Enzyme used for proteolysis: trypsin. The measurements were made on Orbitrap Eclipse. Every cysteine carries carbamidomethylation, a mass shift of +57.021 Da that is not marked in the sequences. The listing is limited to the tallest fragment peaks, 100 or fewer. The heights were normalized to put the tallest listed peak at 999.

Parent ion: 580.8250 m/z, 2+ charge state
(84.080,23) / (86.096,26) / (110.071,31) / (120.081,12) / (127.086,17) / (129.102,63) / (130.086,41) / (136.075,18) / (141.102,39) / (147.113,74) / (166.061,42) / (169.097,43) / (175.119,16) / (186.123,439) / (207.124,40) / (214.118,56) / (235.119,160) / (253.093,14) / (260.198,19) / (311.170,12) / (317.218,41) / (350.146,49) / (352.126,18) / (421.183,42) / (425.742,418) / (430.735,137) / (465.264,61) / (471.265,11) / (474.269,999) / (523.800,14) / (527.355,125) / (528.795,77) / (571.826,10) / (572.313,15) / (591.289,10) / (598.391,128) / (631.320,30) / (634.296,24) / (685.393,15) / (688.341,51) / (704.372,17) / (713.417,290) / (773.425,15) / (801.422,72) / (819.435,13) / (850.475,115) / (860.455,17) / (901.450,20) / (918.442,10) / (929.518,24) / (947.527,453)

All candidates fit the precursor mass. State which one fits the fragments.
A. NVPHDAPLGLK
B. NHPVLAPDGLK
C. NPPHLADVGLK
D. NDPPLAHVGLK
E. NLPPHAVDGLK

A, sequence NVPHDAPLGLK. The b and y ions that match come to 15 for A, 6 for B, 5 for C, 5 for D and 5 for E.

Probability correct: 99%
Peaks accounted for:
84.080 → imm. K-NH3
86.096 → imm. L/I
110.071 → imm. H
129.102 → y1-H2O
130.086 → y1-NH3
141.102 → int(AP-CO)
147.113 → y1
169.097 → int(AP)
186.123 → a2
207.124 → int(PH-CO)
214.118 → b2
235.119 → int(PH)
253.093 → int(HD)
260.198 → y2
311.170 → b3
317.218 → y3
350.146 → int(PHD)
421.183 → int(PHDA)
425.742 → y8^2+
465.264 → y9-H2O^2+
474.269 → y9^2+
523.800 → y10^2+
527.355 → y5
572.313 → p-NH3^2+
598.391 → y6
631.320 → int(PHDAPL)
634.296 → b6
713.417 → y7
850.475 → y8
901.450 → b9
929.518 → y9-H2O
947.527 → y9